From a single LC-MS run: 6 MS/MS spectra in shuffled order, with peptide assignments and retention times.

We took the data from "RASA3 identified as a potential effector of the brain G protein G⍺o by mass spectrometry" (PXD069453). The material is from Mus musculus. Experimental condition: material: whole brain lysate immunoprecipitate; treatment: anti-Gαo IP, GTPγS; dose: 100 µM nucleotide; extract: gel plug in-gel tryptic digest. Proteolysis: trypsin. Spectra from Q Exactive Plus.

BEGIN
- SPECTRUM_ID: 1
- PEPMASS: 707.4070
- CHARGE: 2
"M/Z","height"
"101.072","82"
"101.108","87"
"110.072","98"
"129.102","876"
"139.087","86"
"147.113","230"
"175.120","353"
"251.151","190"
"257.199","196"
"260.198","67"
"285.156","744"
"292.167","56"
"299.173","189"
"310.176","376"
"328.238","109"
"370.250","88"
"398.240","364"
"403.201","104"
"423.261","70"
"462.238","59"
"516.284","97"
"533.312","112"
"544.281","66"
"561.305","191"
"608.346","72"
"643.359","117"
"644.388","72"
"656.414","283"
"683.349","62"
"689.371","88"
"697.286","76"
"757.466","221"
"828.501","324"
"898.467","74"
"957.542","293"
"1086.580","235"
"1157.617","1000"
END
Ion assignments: 175.120 -> y1 +R | 656.414 -> y6 | 757.466 -> y7 +T | 828.501 -> y8 +A | 957.542 -> y9 +E | 1086.580 -> y10 +E | 1157.617 -> y11 +A | 643.359 -> y12^2 +K | 257.199 -> b2 +KK | 328.238 -> b3 +A | 101.108 -> a1
First choice: KKAEEATPVTALR, 99%
Retention time: 46.2 min

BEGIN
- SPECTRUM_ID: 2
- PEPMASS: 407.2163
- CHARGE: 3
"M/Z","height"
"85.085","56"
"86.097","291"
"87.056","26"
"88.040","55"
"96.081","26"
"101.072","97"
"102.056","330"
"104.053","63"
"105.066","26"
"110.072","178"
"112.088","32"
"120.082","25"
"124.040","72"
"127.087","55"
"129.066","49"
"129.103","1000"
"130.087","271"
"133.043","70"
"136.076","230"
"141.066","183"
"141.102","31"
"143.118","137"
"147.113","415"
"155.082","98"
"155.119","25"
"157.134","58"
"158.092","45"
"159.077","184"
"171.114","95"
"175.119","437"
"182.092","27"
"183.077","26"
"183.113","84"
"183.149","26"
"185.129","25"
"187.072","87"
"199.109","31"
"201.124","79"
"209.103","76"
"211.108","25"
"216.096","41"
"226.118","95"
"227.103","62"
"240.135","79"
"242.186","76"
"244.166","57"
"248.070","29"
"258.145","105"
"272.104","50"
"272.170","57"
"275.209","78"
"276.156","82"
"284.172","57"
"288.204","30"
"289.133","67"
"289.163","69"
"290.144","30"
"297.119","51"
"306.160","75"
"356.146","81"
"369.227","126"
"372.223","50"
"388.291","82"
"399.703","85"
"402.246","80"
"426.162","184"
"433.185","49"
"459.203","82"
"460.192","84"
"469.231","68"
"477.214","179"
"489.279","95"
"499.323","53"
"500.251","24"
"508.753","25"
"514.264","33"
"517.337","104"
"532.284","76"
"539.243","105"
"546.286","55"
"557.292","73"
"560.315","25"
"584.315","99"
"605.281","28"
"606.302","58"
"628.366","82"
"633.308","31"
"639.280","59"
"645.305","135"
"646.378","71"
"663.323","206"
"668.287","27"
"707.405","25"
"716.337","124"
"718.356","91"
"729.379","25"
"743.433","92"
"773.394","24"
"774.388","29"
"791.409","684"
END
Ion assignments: 147.113 -> y1 +K | 275.209 -> y2 +K | 388.291 -> y3 +I | 517.337 -> y4 +E | 646.378 -> y5 +E | 743.433 -> y6 +P | 372.223 -> y6^2 | 289.133 -> b2 +KC(cam) | 477.214 -> b4 +ST | 129.103 -> y1-H2O | 130.087 -> y1-NH3 | 499.323 -> y4-H2O | 628.366 -> y5-H2O | 272.104 -> b2-NH3 | 459.203 -> b4-H2O | 460.192 -> b4-NH3 | 356.146 -> internal PEE | 469.231 -> internal PEEI | 86.097 -> imm(L/I) | 102.056 -> imm(E) | 133.043 -> imm(C(cam))
First choice: KC(cam)STPEEIKK, 99%
Retention time: 23.3 min

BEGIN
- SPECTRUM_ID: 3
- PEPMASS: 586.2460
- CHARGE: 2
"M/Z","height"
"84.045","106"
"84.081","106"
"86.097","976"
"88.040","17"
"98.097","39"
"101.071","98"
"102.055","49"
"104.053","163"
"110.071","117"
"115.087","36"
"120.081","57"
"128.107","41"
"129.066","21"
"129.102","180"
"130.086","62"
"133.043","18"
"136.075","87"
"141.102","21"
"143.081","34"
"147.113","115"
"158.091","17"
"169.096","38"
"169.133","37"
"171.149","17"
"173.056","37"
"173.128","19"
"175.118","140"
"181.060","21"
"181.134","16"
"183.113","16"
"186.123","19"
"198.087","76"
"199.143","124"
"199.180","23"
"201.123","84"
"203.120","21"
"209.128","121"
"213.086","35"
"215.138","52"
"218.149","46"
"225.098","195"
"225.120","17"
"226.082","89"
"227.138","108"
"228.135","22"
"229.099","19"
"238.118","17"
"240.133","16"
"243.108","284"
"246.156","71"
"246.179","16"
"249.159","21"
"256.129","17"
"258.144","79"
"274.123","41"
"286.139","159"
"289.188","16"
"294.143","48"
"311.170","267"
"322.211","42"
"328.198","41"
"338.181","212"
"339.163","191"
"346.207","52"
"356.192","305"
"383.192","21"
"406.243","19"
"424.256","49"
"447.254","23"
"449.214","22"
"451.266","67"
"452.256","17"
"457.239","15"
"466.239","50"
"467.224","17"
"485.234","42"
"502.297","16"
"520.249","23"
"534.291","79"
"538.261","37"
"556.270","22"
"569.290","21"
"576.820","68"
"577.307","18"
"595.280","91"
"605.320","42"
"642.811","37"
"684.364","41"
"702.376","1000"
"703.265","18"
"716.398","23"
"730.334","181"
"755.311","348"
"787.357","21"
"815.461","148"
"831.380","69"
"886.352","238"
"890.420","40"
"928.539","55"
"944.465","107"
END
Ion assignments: 175.118 -> y1 +R | 338.181 -> y2 +Y | 466.239 -> y3 +Q | 595.280 -> y4 +E | 755.311 -> y5 +C(cam) | 886.352 -> y6 +M | 173.056 -> b2 +DG | 286.139 -> b3 +L | 158.091 -> y1-NH3 | 449.214 -> y3-NH3 | 88.040 -> a1 | 258.144 -> a3 | 84.045 -> imm(E-H2O) | 86.097 -> imm(L/I) | 101.071 -> imm(Q) | 102.055 -> imm(E) | 104.053 -> imm(M) | 133.043 -> imm(C(cam)) | 136.075 -> imm(Y)
First choice: DGLMC(cam)EQYR, 99%
Retention time: 65.9 min

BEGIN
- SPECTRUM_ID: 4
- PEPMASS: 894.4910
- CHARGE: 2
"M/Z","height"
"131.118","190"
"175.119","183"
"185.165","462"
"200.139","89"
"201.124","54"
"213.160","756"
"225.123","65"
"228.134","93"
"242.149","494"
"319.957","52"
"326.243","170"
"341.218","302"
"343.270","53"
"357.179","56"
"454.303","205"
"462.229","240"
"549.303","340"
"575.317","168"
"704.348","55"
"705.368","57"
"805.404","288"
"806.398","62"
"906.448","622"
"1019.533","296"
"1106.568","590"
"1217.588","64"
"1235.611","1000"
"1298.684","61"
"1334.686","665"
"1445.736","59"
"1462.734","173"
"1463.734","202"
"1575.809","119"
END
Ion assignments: 175.119 -> y1 +R | 462.229 -> y4 +SAE | 575.317 -> y5 +L | 704.348 -> y6 +E | 805.404 -> y7 +T | 906.448 -> y8 +T | 1019.533 -> y9 +L | 1106.568 -> y10 +S | 1235.611 -> y11 +E | 1334.686 -> y12 +V | 1462.734 -> y13 +Q | 1575.809 -> y14 +L | 213.160 -> b2 +LV | 326.243 -> b3 +L | 454.303 -> b4 +Q | 1217.588 -> y11-H2O | 185.165 -> a2 | 200.139 -> internal QV-CO | 201.124 -> internal SL | 228.134 -> internal QV | 242.149 -> internal LQ | 341.218 -> internal VLQ | 357.179 -> internal QVE | 1463.734 -> y13+i
First choice: LVLQVESLTTELSAER, 99%
Retention time: 145.5 min

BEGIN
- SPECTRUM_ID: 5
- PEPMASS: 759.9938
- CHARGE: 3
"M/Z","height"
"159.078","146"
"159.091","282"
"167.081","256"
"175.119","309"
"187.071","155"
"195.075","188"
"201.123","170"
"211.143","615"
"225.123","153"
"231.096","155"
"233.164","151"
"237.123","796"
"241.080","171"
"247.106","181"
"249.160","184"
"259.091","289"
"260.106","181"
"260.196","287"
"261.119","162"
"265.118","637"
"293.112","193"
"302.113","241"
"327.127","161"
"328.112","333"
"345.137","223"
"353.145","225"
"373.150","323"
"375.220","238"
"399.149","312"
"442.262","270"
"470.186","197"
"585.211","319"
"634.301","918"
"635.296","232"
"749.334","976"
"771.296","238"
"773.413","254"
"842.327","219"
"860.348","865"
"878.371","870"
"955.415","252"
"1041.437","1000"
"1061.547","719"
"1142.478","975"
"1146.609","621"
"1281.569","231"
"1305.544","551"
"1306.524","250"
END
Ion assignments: 260.196 -> y2 +LK | 375.220 -> y3 +D | 634.301 -> y6 +GSD | 749.334 -> y7 +D | 878.371 -> y8 +E | 1041.437 -> y9 +Y | 1142.478 -> y10 +T | 1305.544 -> y11 +Y | 259.091 -> b2 +EE | 860.348 -> b8 | 241.080 -> b2-H2O | 328.112 -> b3-H2O | 399.149 -> b4-H2O | 470.186 -> b5-H2O | 585.211 -> b6-H2O | 771.296 -> b7-H2O | 842.327 -> b8-H2O | 955.415 -> b9-H2O | 231.096 -> a2 | 159.078 -> internal SA | 187.071 -> internal AD | 237.123 -> internal YT-CO | 247.106 -> internal YT-H2O | 265.118 -> internal YT | 293.112 -> internal YE | 302.113 -> internal DW | 345.137 -> internal SAAD | 373.150 -> internal ADW | 159.091 -> imm(W)
First choice: EESAADWALYTYEDGSDDLK, 99%
Retention time: 140.8 min

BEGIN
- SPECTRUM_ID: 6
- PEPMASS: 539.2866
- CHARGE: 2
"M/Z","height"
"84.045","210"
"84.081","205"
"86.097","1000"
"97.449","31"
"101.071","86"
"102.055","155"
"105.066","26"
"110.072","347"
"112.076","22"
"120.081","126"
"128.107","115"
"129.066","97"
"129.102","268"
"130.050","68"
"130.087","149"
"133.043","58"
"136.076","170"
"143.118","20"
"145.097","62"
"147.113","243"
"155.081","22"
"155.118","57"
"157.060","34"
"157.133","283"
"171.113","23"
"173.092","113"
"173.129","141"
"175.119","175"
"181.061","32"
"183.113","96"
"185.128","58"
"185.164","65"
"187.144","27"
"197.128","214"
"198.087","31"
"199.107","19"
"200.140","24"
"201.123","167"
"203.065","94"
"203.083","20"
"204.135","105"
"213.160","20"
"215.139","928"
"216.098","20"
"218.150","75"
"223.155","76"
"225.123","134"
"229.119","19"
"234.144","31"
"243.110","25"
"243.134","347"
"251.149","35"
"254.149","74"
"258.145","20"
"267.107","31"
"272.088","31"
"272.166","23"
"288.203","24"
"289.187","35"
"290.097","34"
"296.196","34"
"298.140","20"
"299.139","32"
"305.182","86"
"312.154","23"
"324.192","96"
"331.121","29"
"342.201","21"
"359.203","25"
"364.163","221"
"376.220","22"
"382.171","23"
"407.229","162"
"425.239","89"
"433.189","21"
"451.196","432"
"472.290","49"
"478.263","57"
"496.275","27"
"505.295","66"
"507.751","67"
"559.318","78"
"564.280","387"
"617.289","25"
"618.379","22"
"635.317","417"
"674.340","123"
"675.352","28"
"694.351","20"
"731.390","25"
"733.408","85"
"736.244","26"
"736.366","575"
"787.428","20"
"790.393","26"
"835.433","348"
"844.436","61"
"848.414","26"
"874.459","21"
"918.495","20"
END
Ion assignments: 147.113 -> y1 +K | 204.135 -> y2 +G | 364.163 -> y3 +C(cam) | 451.196 -> y4 +S | 564.280 -> y5 +L | 635.317 -> y6 +A | 736.366 -> y7 +T | 835.433 -> y8 +V | 243.134 -> b2 +EI | 342.201 -> b3 +V | 129.102 -> y1-H2O | 130.087 -> y1-NH3 | 433.189 -> y4-H2O | 225.123 -> b2-H2O | 324.192 -> b3-H2O | 425.239 -> b4-H2O | 496.275 -> b5-H2O | 102.055 -> a1 | 215.139 -> a2 | 145.097 -> internal TA-CO | 155.081 -> internal TA-H2O | 157.133 -> internal AL-CO | 173.092 -> internal TA | 173.129 -> internal VT-CO | 183.113 -> internal VT-H2O | 185.128 -> internal AL | 185.164 -> internal IV-CO | 201.123 -> internal VT | 213.160 -> internal IV | 84.045 -> imm(E-H2O) | 84.081 -> imm(K-NH3) | 86.097 -> imm(L/I) | 133.043 -> imm(C(cam))
First choice: EIVTALSC(cam)GK, 99%
Retention time: 67.2 min